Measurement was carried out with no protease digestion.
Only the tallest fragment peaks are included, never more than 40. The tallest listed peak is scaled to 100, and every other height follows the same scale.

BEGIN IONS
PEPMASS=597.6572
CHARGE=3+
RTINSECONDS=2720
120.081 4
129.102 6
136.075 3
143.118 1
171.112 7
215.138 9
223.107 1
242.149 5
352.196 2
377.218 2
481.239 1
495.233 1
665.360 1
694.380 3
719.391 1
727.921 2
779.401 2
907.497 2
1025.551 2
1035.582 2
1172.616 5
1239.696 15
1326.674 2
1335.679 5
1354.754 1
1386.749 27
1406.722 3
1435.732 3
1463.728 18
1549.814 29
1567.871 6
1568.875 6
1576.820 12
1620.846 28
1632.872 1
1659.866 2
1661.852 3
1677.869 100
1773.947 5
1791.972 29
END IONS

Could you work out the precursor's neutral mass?
A neutral mass of 1789.950 Da follows from (m/z − 1.00728) × 3.

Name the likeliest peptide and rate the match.
IGAYFGFKKNAIEHPV (very high, 99%)

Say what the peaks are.
y15 (1677.869) | y13 (1549.814) | y14 (1620.846) | y12 (1386.749) | b14 (1576.820) | y2 (215.138) | b2 (171.112) | b3 (242.149) | F immonium (120.081) | Y immonium (136.075) | y9 (1035.582) | y7 (779.401) | y8 (907.497) | y15-18 (1659.866) | y3 (352.196) | y6 (665.360) | y4 (481.239) | a2 (143.118)